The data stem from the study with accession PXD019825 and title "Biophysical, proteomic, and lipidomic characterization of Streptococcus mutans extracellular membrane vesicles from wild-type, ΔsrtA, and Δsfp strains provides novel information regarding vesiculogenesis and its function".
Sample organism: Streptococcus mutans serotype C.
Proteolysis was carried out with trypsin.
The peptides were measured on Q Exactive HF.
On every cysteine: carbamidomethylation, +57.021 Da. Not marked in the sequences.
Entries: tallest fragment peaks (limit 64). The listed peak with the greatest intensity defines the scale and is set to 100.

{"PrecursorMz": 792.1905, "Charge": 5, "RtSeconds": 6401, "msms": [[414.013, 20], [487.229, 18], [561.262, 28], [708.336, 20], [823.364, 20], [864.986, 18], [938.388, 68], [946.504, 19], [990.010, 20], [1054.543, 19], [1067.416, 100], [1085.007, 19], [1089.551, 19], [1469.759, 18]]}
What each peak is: 1089.551 y19++; 561.262 b5; 708.336 b6; 823.364 b7; 938.388 b8; 1067.416 b9; 487.229 int(PNFQ)
Top candidate: RSESTFDDEPNFQLLAESYGISHYKLDNPLTLEK - 60%